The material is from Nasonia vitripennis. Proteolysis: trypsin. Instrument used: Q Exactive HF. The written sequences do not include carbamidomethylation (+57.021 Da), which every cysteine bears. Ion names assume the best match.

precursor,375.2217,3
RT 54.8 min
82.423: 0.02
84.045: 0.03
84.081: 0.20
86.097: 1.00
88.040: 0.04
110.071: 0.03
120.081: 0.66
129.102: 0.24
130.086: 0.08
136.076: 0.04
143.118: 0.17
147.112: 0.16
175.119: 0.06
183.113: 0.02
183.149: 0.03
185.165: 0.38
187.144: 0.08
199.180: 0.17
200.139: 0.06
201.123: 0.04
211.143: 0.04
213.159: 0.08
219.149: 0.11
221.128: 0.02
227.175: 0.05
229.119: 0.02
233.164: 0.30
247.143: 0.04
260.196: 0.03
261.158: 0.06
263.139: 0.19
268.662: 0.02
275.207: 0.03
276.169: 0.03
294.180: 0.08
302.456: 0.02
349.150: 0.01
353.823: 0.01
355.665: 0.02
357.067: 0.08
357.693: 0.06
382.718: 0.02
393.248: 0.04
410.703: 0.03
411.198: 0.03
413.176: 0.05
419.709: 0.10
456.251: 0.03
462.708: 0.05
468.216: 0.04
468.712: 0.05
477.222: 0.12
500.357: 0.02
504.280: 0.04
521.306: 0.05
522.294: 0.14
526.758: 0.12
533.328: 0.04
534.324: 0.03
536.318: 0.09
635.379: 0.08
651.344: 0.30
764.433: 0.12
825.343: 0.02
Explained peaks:
84.081: immonium K-NH3
86.097: immonium L/I
120.081: immonium F
129.102: y1-H2O
130.086: y1-NH3
147.112: y1
185.165: a2
201.123: internal LN[Deamidated]-CO
213.159: b2
219.149: internal VF-CO
229.119: internal LN[Deamidated]
233.164: internal FL-CO
247.143: internal VF
261.158: internal FL
268.662: y5++
275.207: y2
276.169: internal FK
382.718: y7++
456.251: y8++
536.318: y5
651.344: y6
764.433: y7
Sequence: LVFLN[Deamidated]GGFKK
How sure: confident, 99%
Not ruled out: none close
Chemical formula: C55H86N12O13
Share of listed intensity explained: 62%
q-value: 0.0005
Species: Nasonia vitripennis
Measured neutral mass: 1122.643 Da
Order taken from the database: L1-V2, G6-F8